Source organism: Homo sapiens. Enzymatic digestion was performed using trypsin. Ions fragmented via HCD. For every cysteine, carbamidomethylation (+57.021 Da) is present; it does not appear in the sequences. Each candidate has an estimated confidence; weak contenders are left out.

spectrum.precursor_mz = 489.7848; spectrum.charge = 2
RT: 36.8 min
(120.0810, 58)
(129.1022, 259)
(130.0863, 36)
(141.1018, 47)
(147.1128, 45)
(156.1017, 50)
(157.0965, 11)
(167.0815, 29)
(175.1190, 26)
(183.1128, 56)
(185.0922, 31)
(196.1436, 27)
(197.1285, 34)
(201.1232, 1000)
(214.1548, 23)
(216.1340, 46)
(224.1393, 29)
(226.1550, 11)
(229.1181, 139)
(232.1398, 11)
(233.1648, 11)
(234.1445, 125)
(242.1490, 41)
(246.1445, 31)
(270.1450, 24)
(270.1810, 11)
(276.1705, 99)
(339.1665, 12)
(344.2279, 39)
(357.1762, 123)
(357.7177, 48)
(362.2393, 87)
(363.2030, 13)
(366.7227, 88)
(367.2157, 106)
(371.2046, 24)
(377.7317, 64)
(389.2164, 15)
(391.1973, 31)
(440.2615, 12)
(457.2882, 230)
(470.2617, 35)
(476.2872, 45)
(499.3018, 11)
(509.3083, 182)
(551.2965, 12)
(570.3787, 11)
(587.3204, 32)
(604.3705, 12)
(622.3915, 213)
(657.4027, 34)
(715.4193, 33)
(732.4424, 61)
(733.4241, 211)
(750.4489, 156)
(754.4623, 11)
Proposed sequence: DIQLFKSK
Probability correct: 99%
Modified residues: none
Elemental formula: C45H75N11O13
Intensity explained: 76%
Cleavages seen: 6 of 7
Protein match: AKT-interacting protein (AKTIP, Q9H8T0)
Residues: 205-212
Taxon: Homo sapiens
Precursor neutral mass: 977.555 Da
Residues the ladder does not order: D1-I2
Peak identities: imm F at 120.0810, y1-H2O at 129.1022, y1-NH3 at 130.0863, y1 at 147.1128, a2 at 201.1232, internal IQ-CO at 214.1548, y2-H2O at 216.1340, b2 at 229.1181, y2 at 234.1445, internal IQ at 242.1490, internal FK at 276.1705, b3-H2O at 339.1665, y3-H2O at 344.2279, b3 at 357.1762, y3 at 362.2393, internal FKS at 363.2030, y6-H2O^2 at 366.7227, y6-NH3^2 at 367.2157, internal QLF at 389.2164, b4 at 470.2617, internal LFKS at 476.2872, y4 at 509.3083, y5 at 622.3915, y6-H2O at 732.4424, y6-NH3 at 733.4241, y6 at 750.4489